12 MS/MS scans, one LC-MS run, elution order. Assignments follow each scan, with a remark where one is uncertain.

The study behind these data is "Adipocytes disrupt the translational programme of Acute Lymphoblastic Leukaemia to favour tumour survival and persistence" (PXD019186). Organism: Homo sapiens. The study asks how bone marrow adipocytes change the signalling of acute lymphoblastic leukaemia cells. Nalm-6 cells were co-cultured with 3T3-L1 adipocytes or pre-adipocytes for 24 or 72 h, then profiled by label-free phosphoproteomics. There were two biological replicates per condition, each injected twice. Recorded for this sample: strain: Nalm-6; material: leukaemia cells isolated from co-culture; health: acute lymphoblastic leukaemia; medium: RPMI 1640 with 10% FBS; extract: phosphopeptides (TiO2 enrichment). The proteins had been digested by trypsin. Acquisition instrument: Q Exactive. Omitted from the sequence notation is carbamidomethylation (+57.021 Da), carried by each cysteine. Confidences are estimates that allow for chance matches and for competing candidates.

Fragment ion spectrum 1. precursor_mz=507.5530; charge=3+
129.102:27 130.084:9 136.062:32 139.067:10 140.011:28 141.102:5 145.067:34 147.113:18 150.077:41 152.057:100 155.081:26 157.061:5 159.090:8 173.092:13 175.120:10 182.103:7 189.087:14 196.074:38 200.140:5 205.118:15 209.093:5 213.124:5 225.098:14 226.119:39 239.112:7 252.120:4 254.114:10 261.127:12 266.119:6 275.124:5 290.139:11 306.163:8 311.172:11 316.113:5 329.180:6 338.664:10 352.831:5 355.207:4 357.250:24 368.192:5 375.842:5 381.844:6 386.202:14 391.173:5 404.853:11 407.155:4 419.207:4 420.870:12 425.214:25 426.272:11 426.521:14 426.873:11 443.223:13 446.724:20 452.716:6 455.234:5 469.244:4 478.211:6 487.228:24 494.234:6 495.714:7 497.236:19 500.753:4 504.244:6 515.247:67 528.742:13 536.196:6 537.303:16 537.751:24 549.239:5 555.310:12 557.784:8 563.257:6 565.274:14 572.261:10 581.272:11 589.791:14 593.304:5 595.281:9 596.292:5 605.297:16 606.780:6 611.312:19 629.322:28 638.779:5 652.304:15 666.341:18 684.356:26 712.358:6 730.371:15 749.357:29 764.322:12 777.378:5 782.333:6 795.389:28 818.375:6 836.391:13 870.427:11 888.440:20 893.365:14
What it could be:
* GSS[Phospho]PSHSATSVHTSV 65%
* GS[Phospho]SPSHSATSVHTSV 10%
* GSSPS[Phospho]HSATSVHTSV 5%
* anything else 20%
Protein: Phosphatidylinositol-3-phosphate phosphatase MTMR1 (MTMR1, Q13613); Protein positions: 651-665; Organism: Homo sapiens; Measured neutral mass: 1519.637 Da
Matched peaks under the best match: 205.118 -> y2; 306.163 -> y3; 425.214 -> y4-H2O; 443.223 -> y4; 504.244 -> y10-H2O 2+; 596.292 -> y12-H2O 2+; 605.297 -> y12 2+; 611.312 -> y6-H2O; 629.322 -> y6; 712.358 -> y7-H2O; 730.371 -> y7; 870.427 -> y9-H2O; 888.440 -> y9

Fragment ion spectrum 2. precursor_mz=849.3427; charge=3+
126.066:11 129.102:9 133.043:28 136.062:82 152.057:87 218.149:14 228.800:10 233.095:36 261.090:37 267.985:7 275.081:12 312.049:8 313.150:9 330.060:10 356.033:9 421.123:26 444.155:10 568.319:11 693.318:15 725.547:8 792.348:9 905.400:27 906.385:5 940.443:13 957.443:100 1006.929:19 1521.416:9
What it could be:
* MECNPSQVNGSRNS[Phospho]PDECSVAK 65%
* MECNPSQVNGS[Phospho]RNSPDECSVAK 15%
* MECNPS[Phospho]QVNGSRNSPDECSVAK 10%
Protein: Transcriptional regulator ERG (ERG, P11308); Protein positions: 68-89; Organism: Homo sapiens; Measured neutral mass: 2545.006 Da
Matched peaks under the best match: 129.102 -> y1-H2O; 133.043 -> immonium C(cam); 218.149 -> y2; 233.095 -> a2; 261.090 -> b2; 275.081 -> internal CN; 313.150 -> internal PSQ; 421.123 -> b3; 693.318 -> y6; 905.400 -> y8; 957.443 -> y18-H3PO4 2+

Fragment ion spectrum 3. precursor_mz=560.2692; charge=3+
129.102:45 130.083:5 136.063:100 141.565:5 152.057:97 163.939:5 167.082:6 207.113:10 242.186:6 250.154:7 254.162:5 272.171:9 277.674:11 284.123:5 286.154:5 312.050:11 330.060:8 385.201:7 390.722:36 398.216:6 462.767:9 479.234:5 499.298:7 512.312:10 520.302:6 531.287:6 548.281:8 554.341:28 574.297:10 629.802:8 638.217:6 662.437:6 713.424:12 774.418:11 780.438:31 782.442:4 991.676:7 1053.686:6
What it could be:
* RPESFTT[Phospho]PEGPKPR 50%
* RPES[Phospho]FTTPEGPKPR 25%
* RPESFT[Phospho]TPEGPKPR 15%
Protein: Histone RNA hairpin-binding protein (SLBP, Q14493); Protein positions: 56-69; Organism: Homo sapiens; Measured neutral mass: 1677.786 Da
Matched peaks under the best match: 254.162 -> b2; 272.171 -> y2; 277.674 -> y5 2+; 284.123 -> internal PEG; 390.722 -> y7 2+; 554.341 -> y5; 780.438 -> y7

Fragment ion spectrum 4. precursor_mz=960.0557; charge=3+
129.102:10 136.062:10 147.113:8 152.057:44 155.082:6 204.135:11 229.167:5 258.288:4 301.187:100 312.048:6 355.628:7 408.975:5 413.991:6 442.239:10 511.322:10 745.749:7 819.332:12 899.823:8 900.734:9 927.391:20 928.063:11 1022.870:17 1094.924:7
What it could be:
* GRLDSSEM[Oxidation]DHSENEDYTMSS[Phospho]PLPGK 20%
* GRLDS[Phospho]SEM[Oxidation]DHSENEDYTMSSPLPGK 10%
* GRLDSSEM[Oxidation]DHS[Phospho]ENEDYTMSSPLPGK 5%
* GRLDSS[Phospho]EM[Oxidation]DHSENEDYTMSSPLPGK 5%
* anything else 60%
Measured neutral mass: 2877.145 Da
Matched peaks under the best match: 129.102 -> y1-H2O; 147.113 -> y1; 155.082 -> internal PG; 204.135 -> y2; 301.187 -> y3; 442.239 -> b4; 511.322 -> y5; 927.391 -> precursor-H3PO4 3+

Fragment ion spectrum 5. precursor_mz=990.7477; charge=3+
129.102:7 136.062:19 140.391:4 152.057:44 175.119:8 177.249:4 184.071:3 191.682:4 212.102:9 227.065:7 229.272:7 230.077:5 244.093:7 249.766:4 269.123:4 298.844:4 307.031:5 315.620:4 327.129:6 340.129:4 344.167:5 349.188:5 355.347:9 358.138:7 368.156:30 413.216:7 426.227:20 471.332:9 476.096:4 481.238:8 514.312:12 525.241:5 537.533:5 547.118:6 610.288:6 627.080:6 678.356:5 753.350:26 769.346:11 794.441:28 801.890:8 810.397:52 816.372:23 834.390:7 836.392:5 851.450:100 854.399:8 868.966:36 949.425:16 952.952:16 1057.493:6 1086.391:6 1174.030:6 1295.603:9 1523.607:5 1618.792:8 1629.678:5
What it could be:
* NDQDTWDYTNPNLSGQGDPGS[Phospho]NPNKR 90%
Protein: Heterogeneous nuclear ribonucleoprotein L (HNRNPL, P14866); Protein positions: 278-303; Organism: Homo sapiens; Measured neutral mass: 2969.221 Da; Stretches of unproven order: N1-D2, D4-D18, P19-N22, P23-K25
Matched peaks: 175.119 -> y1; 230.077 -> b2; 327.129 -> internal GDPG; 340.129 -> b3-H2O; 349.188 -> y6-H3PO4 2+; 358.138 -> b3; 426.227 -> y8-H3PO4 2+; 514.312 -> y4; 810.397 -> y16-H3PO4 2+; 851.450 -> y8-H3PO4; 949.425 -> y8; 1295.603 -> y13-H3PO4

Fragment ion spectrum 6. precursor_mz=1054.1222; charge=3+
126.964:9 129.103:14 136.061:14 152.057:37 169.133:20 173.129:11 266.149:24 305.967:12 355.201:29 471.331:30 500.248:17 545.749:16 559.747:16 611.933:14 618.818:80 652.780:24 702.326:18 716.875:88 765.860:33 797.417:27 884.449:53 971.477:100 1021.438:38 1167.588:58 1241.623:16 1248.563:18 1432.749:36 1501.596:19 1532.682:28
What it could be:
* SLGYHGSSYS[Phospho]PEGVEPVS[Phospho]PVSSPSLTHDK 55%
* S[Phospho]LGYHGSSYSPEGVEPVS[Phospho]PVSSPSLTHDK 15%
* SLGYHGSS[Phospho]YSPEGVEPVS[Phospho]PVSSPSLTHDK 15%
* SLGYHGS[Phospho]SYSPEGVEPVS[Phospho]PVSSPSLTHDK 5%
Protein: Nuclear receptor corepressor 2 (NCOR2, Q9Y618); Protein positions: 2037-2065; Organism: Homo sapiens; Measured neutral mass: 3159.345 Da
Matched peaks under the best match: 129.103 -> y1-H2O; 173.129 -> a2; 500.248 -> y4; 559.747 -> b11-H3PO4 2+; 618.818 -> y12-H3PO4 2+; 652.780 -> b13-H3PO4 2+; 702.326 -> b7; 716.875 -> y14-H3PO4 2+; 765.860 -> y14 2+; 797.417 -> y7; 884.449 -> y8; 971.477 -> y9; 1021.438 -> b10-H3PO4; 1167.588 -> y11; 1432.749 -> y14-H3PO4; 1501.596 -> b14; 1532.682 -> b15-H3PO4

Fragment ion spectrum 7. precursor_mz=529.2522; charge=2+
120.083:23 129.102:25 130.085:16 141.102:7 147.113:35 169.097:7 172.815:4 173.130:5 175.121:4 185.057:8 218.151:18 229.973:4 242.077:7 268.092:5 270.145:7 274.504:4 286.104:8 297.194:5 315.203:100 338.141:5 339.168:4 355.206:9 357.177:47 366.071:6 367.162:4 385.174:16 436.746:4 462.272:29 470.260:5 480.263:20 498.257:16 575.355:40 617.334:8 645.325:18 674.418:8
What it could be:
* S[Phospho]DTVLFPAK 90%
* SDT[Phospho]VLFPAK 10%
Protein: Protein DBF4 homolog A (DBF4, Q9UBU7); Protein positions: 508-516; Organism: Homo sapiens; Measured neutral mass: 1056.490 Da; Stretches of unproven order: S1-V4
Matched peaks under the best match: 120.083 -> immonium F; 129.102 -> y1-H2O; 130.085 -> y1-NH3; 141.102 -> internal PA-CO; 147.113 -> y1; 169.097 -> internal PA; 185.057 -> b2-H3PO4; 218.151 -> y2; 286.104 -> b3-H3PO4; 297.194 -> y3-H2O; 315.203 -> y3; 366.071 -> b3-H2O; 385.174 -> b4-H3PO4; 436.746 -> y8-H2O 2+; 462.272 -> y4; 480.263 -> precursor-H3PO4 2+; 498.257 -> b5-H3PO4; 575.355 -> y5; 645.325 -> b6-H3PO4

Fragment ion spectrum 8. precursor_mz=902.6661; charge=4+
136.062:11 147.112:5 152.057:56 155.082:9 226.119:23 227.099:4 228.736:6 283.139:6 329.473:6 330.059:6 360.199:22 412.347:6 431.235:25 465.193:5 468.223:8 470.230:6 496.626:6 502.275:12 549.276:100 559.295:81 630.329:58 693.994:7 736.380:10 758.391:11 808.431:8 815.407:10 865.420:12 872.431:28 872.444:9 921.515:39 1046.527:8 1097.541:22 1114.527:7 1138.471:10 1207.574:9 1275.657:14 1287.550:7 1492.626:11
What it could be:
* ESPRPLQLPGAEGPAIS[Phospho]DGEEGGGEPGAGGGAAGAAGAGR 90%
Protein: La-related protein 1 (LARP1, Q6PKG0); Protein positions: 74-113; Organism: Homo sapiens; Measured neutral mass: 3606.635 Da; Stretches of unproven order: E1-R4, P5-Q7, P9-E12, P14-E25, P26-A28, G31-A32, G37-R40
Matched peaks: 155.082 -> internal PG; 226.119 -> internal PGA; 283.139 -> internal PGAG; 360.199 -> y4; 431.235 -> y5; 470.230 -> b4; 502.275 -> y6; 549.276 -> y15 2+; 559.295 -> y7; 630.329 -> y8; 758.391 -> y10; 808.431 -> b7; 815.407 -> y11; 872.431 -> y12; 921.515 -> b8; 1097.541 -> y15; 1138.471 -> y27 2+; 1275.657 -> b12

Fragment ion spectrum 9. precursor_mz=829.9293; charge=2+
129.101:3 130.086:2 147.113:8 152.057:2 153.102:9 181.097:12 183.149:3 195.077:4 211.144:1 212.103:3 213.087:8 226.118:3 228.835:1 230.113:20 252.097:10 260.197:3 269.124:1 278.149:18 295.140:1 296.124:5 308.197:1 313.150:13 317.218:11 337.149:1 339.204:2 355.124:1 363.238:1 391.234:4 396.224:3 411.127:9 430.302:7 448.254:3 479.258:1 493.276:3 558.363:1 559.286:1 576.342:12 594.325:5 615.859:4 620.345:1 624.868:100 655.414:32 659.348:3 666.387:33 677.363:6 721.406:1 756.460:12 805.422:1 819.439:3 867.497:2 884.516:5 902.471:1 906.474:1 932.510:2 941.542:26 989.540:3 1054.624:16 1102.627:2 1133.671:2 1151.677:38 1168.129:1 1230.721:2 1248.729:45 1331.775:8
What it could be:
* TQT[Phospho]PPLGQTPQLGLK 99%
Protein: Eukaryotic translation initiation factor 4 gamma 2 (EIF4G2, P78344); Protein positions: 506-520; Organism: Homo sapiens; Measured neutral mass: 1657.844 Da; Stretches of unproven order: T1-Q2
Matched peaks: 129.101 -> y1-H2O; 130.086 -> y1-NH3; 147.113 -> y1; 183.149 -> internal PL-CO; 211.144 -> internal PL; 212.103 -> b2-H2O; 213.087 -> b2-NH3; 226.118 -> internal PQ; 230.113 -> b2; 260.197 -> y2; 308.197 -> internal PPL; 313.150 -> b3-H3PO4; 317.218 -> y3; 339.204 -> internal PQL; 396.224 -> internal PLGQ; 411.127 -> b3; 430.302 -> y4; 493.276 -> internal PPLGQ; 558.363 -> y5; 576.342 -> y11 2+; 594.325 -> internal PPLGQT; 615.859 -> y12-H2O 2+; 620.345 -> b6-H3PO4; 624.868 -> y12 2+; 655.414 -> y6; 666.387 -> y13-H3PO4 2+; 677.363 -> b7-H3PO4; 756.460 -> y7; 805.422 -> b8-H3PO4; 867.497 -> y8-NH3; 884.516 -> y8; 906.474 -> b9-H3PO4; 941.542 -> y9; 1054.624 -> y10; 1133.671 -> y11-H2O; 1151.677 -> y11; 1230.721 -> y12-H2O; 1248.729 -> y12; 1331.775 -> y13-H3PO4

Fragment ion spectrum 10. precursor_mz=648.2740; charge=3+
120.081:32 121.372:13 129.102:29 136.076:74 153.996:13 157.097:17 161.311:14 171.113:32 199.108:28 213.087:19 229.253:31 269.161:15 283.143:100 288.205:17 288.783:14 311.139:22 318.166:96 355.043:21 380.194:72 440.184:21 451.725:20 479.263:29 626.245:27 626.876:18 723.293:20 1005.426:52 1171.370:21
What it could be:
* YFEADPPGQVAAS[Phospho]PDPTT 90%
Protein: 5-hydroxymethyl-dUMP N-hydrolase (DNPH1, O43598); Protein positions: 157-174; Organism: Homo sapiens; Measured neutral mass: 1941.800 Da; Stretches of unproven order: Y1-F2, A4-D5, P7-Q9, V10-D15, P16-T18
Matched peaks: 120.081 -> immonium F; 136.076 -> immonium Y; 171.113 -> internal VA; 199.108 -> internal PT; 213.087 -> internal DP; 283.143 -> a2; 311.139 -> b2; 318.166 -> y3; 380.194 -> internal PPGQ; 440.184 -> b3; 479.263 -> internal PPGQV; 626.245 -> b5; 723.293 -> b6; 1005.426 -> b9

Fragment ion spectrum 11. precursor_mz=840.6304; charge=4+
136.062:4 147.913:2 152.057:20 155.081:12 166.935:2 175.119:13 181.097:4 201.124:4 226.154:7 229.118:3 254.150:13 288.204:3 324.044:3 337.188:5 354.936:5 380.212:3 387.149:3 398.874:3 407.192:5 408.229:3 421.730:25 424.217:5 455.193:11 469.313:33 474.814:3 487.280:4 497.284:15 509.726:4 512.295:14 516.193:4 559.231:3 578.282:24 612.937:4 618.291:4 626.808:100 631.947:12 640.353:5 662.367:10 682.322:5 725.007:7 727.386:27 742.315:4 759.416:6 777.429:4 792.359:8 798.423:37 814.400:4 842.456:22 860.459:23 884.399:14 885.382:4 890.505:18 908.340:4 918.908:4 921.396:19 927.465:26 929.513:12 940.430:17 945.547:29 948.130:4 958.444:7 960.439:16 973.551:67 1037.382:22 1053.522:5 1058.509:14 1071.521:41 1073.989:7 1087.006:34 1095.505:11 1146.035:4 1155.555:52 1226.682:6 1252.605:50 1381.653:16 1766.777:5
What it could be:
* T[Phospho]PPRDLPTIPGVTS[Phospho]PSSDEPPMEASQSHLR 95%
Protein: Eukaryotic translation initiation factor 4E-binding protein 1 (EIF4EBP1, Q13541); Protein positions: 70-99; Organism: Homo sapiens; Measured neutral mass: 3358.492 Da; Stretches of unproven order: T1-T8, P10-S14, P15-S16, S17-D18, S27-H28
Matched peaks: 155.081 -> internal PG; 175.119 -> y1; 181.097 -> b2-H3PO4; 201.124 -> internal VT; 229.118 -> internal DL; 254.150 -> internal PGV; 288.204 -> y2; 380.212 -> b7-H3PO4 2+; 387.149 -> internal PSSD; 455.193 -> internal EPPM; 487.280 -> b9-H3PO4 2+; 512.295 -> y4; 516.193 -> internal PSSDE; 578.282 -> y10 2+; 618.291 -> y11-NH3 2+; 626.808 -> y11 2+; 640.353 -> y5; 662.367 -> b6-H3PO4; 682.322 -> y12-H2O 2+; 727.386 -> y6; 759.416 -> b7-H3PO4; 792.359 -> y14 2+; 798.423 -> y7; 860.459 -> b8-H3PO4; 884.399 -> y16 2+; 918.908 -> y17-H3PO4 2+; 927.465 -> y8; 940.430 -> b8-H2O; 958.444 -> b8; 973.551 -> b9-H3PO4; 1053.522 -> b9-H2O; 1058.509 -> y9; 1071.521 -> b9; 1155.555 -> y10; 1226.682 -> b12-H3PO4; 1252.605 -> y11; 1381.653 -> y12

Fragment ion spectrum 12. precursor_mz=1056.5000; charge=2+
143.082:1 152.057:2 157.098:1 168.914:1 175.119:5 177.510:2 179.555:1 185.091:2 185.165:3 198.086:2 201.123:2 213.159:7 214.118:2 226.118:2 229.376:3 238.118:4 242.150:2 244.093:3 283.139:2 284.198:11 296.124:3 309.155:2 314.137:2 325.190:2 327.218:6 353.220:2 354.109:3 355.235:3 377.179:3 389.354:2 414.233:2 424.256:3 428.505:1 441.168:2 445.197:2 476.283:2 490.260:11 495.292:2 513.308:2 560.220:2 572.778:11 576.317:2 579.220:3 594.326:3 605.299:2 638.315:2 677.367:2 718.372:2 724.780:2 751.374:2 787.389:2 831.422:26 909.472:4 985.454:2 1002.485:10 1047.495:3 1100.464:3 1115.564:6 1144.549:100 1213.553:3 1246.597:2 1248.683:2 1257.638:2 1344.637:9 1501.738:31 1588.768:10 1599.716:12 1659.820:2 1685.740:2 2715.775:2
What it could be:
* LVAAASPSAMLSQS[Phospho]LDLSDR 75%
* LVAAASPSAMLS[Phospho]QSLDLSDR 15%
Protein: Unconventional myosin-IXb (MYO9B, Q13459); Protein positions: 1318-1337; Organism: Homo sapiens; Measured neutral mass: 2110.985 Da
Matched peaks under the best match: 175.119 -> y1; 185.165 -> a2; 213.159 -> b2; 214.118 -> internal AAA; 242.150 -> internal VAA; 284.198 -> b3; 355.235 -> b4; 377.179 -> y3; 490.260 -> y4; 495.292 -> b6-H2O; 513.308 -> b6; 605.299 -> y5; 718.372 -> y6; 751.374 -> y14-H3PO4 2+; 787.389 -> y7-H3PO4; 1002.485 -> y9-H3PO4; 1047.495 -> precursor-H2O 2+; 1100.464 -> y9; 1115.564 -> y10-H3PO4; 1213.553 -> y10; 1246.597 -> y11-H3PO4; 1501.738 -> y14-H3PO4; 1588.768 -> y15-H3PO4; 1599.716 -> y14; 1659.820 -> y16-H3PO4